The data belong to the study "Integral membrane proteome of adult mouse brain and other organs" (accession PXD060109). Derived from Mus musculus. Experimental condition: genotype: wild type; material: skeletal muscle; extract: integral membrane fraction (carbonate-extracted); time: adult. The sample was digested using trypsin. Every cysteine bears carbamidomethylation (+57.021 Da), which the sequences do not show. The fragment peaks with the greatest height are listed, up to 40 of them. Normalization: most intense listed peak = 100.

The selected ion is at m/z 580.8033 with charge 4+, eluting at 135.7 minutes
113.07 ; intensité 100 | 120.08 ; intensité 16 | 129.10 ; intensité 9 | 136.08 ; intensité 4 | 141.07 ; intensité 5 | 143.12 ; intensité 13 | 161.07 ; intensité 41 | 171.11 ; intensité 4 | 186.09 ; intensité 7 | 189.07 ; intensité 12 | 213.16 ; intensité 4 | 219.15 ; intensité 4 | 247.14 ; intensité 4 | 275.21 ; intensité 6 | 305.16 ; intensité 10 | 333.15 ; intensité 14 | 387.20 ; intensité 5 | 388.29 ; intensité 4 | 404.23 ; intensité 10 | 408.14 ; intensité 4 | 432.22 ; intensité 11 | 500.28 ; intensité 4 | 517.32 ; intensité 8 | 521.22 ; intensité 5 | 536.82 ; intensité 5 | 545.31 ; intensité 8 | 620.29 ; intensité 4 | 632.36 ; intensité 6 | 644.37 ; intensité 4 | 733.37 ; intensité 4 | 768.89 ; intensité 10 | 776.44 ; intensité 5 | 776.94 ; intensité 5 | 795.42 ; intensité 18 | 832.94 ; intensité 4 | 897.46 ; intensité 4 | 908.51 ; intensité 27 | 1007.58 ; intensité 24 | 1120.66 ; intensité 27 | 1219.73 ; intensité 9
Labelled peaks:
136.08 imm(Y)
143.12 a2+
171.11 b2+
536.82 y8++
768.89 y12++
832.94 y13++
897.46 y14++
Putative peptide: GLEQVEKGYEDWLLSEIRR
P(correct): 0.90
Elemental formula: C103H162N28O33
Error: -0.8 ppm
Intensity explained: 9%
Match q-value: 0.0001
Source protein: Alpha-actinin-3 (Actn3, O88990)
Stretches of unproven order: G1-L2, E3-V5, G8-D11, W12-R19
Probable co-eluting peptide: GMGGAFVLVLYDEIKK, charge 3, m/z 580.65; its peaks: b2+ 189.07, y2+ 275.21, y3+ 388.29, b7+ 620.29, y5+ 632.36, b8+ 733.37, y6+ 795.42, y7+ 908.51, y8+ 1007.58, y9+ 1120.66, y10+ 1219.73